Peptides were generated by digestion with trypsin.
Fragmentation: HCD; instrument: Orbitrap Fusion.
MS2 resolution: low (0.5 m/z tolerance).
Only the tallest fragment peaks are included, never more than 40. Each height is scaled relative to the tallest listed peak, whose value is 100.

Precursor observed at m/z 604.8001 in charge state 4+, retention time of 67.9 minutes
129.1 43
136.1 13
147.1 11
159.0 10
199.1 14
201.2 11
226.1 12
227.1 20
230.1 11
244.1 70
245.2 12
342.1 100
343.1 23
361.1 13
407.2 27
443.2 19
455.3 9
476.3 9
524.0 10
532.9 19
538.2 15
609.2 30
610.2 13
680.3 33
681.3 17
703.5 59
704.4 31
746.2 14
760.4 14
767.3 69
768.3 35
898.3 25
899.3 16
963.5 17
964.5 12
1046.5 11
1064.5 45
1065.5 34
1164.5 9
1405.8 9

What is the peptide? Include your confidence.
LKSKYDDITPEDIMSAAMYPK [0.99]

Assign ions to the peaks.
147.1 is y1; 244.1 is y2; 407.2 is y3; 538.2 is y4; 609.2 is y5; 680.3 is y6; 767.3 is y7; 898.3 is y8; 963.5 is b8; 1064.5 is b9; 532.9 is b9²⁺; 1405.8 is b12; 703.5 is b12²⁺; 129.1 is y1-H2O; 226.1 is y2-H2O; 227.1 is y2-NH3; 1046.5 is b9-H2O; 136.1 is immonium Y; 610.2 is y5+i; 681.3 is y6+i; 768.3 is y7+i; 899.3 is y8+i; 964.5 is b8+i; 1065.5 is b9+i

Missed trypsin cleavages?
2 skipped, after K2 and K4.

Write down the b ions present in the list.
b8, b9 and b12.

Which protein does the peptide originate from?
Pyruvate carboxylase (LOC108715122, A0A1L8GCZ4), residues 994 to 1014.

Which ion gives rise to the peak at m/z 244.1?
m/z 244.1 is y2: the last 2 residues (PK), charge 1+.